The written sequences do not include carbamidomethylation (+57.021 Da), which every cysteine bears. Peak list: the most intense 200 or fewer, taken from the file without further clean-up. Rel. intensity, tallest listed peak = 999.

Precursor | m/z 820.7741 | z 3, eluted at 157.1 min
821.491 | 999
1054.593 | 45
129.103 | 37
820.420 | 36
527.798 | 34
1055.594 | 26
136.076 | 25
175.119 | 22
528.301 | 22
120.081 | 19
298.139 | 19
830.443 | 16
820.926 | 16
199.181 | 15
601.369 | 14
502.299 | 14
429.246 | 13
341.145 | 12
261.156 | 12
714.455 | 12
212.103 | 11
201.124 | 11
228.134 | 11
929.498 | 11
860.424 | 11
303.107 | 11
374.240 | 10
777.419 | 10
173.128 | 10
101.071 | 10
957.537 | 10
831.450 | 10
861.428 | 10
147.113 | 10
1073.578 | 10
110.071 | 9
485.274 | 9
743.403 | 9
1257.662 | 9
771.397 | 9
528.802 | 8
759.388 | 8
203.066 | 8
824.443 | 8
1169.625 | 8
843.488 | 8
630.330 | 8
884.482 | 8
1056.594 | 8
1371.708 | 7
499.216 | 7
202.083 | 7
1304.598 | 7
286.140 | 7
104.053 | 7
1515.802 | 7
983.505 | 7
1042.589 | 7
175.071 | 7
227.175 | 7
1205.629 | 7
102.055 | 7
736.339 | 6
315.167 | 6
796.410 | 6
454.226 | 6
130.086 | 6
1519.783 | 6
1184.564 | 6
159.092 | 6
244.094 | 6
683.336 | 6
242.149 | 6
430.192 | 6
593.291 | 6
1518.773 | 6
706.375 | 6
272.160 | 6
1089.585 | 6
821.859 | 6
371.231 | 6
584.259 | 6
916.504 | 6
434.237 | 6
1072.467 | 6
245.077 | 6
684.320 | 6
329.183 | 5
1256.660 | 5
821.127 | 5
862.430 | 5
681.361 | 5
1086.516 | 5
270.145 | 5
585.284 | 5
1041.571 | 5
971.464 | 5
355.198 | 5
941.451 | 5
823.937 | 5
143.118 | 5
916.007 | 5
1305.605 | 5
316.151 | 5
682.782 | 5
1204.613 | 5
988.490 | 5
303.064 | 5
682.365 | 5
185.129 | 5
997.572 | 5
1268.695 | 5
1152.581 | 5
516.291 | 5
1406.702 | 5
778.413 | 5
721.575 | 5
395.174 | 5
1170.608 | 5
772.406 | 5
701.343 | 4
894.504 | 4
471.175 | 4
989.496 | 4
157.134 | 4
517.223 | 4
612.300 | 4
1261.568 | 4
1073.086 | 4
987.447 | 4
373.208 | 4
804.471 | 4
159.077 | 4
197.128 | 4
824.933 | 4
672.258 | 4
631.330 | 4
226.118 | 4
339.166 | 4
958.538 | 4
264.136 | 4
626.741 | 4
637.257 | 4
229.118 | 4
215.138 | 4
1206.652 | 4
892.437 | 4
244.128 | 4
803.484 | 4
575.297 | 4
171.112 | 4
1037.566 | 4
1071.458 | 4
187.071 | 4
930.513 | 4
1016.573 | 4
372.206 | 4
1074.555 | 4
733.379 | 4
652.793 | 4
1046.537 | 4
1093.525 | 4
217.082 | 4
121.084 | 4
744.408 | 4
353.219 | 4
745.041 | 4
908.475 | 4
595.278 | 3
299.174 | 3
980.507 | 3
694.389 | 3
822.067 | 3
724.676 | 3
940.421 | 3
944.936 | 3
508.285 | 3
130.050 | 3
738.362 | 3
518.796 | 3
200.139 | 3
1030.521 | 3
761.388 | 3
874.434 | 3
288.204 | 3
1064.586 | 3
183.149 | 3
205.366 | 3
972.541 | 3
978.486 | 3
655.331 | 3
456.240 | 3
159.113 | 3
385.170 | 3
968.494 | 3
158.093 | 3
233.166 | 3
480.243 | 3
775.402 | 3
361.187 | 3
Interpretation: DSLNSIALKFDTTPNELVQLNK
P(correct): 0.99
Calculated monoisotopic mass: 2459.2908 Da
Mass error: +3.9 ppm
Bond coverage: 19 of 21
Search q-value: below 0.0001
Organism: Homo sapiens
Residues whose order the peaks leave open: D1-S2
Marked peaks: 101.071 is imm. Q; 102.055 is imm. E; 120.081 is imm. F; 121.084 is imm. F isotope; 129.103 is y1-H2O; 130.086 is y1-NH3; 147.113 is y1; 175.071 is a2; 203.066 is b2; 244.128 is y2-NH3; 261.156 is y2; 272.160 is internal-SIA; 298.139 is b3-H2O; 315.167 is internal-SLN; 316.151 is b3; 341.145 is internal-PNE; 374.240 is y3; 430.192 is b4; 485.274 is y4-NH3; 499.216 is b5-H2O; 502.299 is y4; 517.223 is b5; 518.796 is y9-H2O(2+); 527.798 is y9(2+); 528.301 is y9(2+) isotope; 528.802 is y9(2+) 2nd isotope; 601.369 is y5; 612.300 is b6-H2O; 681.361 is internal-PNELVQ; 682.365 is internal-PNELVQ isotope; 683.336 is b7-H2O; 684.320 is b7-NH3; 701.343 is b7; 714.455 is y6; 796.410 is b8-H2O; 823.937 is y14(2+); 824.443 is y14(2+) isotope; 843.488 is y7; 916.007 is y16(2+); 916.504 is y16(2+) isotope; 957.537 is y8; 958.538 is y8 isotope; 972.541 is y17(2+); 1037.566 is y9-NH3; 1054.593 is y9; 1055.594 is y9 isotope; 1056.594 is y9 2nd isotope; 1064.586 is y19-NH3(2+); 1073.086 is y19(2+); 1073.578 is y19(2+) isotope; 1089.585 is b10; 1204.613 is b11; 1256.660 is y11; 1371.708 is y12; 1406.702 is b13; 1518.773 is y13; 1519.783 is y13 isotope

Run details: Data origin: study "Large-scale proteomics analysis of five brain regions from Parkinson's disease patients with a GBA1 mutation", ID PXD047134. Sample from Homo sapiens. Non-targeted proteomics of post-mortem brain tissue from Parkinson's disease patients with a GBA1 mutation, idiopathic Parkinson's disease patients and matched controls. The study asks how protein levels and pathways differ between these groups across five brain regions. The sample: material: brain tissue; clinical group: idiopathic Parkinson's disease. Enzymatic digestion was performed using trypsin. Instrument and fragmentation method: Q Exactive HF, HCD.